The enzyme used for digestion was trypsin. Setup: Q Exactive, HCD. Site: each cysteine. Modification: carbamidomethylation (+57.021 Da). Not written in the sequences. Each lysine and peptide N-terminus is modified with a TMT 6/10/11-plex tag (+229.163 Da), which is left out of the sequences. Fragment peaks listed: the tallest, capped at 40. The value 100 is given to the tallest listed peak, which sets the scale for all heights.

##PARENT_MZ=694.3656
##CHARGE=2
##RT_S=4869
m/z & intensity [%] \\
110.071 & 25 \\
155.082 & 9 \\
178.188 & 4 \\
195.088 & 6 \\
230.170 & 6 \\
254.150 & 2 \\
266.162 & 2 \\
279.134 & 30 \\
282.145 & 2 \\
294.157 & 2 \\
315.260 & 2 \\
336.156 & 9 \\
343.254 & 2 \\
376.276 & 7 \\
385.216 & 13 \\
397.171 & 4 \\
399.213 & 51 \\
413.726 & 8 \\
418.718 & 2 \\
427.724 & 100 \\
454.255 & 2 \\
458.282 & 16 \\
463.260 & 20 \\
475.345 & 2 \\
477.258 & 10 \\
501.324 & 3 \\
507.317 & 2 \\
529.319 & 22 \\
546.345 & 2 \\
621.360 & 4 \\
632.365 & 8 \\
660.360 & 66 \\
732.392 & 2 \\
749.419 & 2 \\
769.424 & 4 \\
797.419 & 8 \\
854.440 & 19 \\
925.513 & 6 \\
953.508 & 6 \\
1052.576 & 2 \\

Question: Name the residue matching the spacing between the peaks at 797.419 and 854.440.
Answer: Difference 57.021, in line with glycine (G) (residue mass 57.021).

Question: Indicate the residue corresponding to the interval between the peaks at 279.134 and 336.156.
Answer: They sit 57.022 apart, and that matches glycine (G) (residue mass 57.021).

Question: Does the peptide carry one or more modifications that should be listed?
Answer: No, nothing to report.

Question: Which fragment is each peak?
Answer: 110.071 [imm(H)], 155.082 [int(GP)], 195.088 [int(HG)], 230.170 [whole tag], 254.150 [int(VGP)], 279.134 [y2], 294.157 [int(HGV)], 315.260 [a1], 336.156 [y3], 343.254 [b1], 399.213 [b5²⁺], 418.718 [b6-H2O²⁺], 427.724 [b6²⁺], 458.282 [b2], 477.258 [b7²⁺], 501.324 [a3], 529.319 [b3], 632.365 [a4], 660.360 [b4], 769.424 [a5], 797.419 [b5], 854.440 [b6], 925.513 [a7], 953.508 [b7], 1052.576 [b8]

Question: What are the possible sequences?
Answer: IDAMHGVVGPY
Estimated confidence: 99%
Alternatives: -

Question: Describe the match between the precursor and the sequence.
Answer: By calculation the m/z is 694.3657, which means an error of -0.2 ppm.

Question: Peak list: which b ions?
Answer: b1, b2, b3, b4, b5, b6, b7 and b8.

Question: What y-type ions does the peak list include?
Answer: y2 and y3.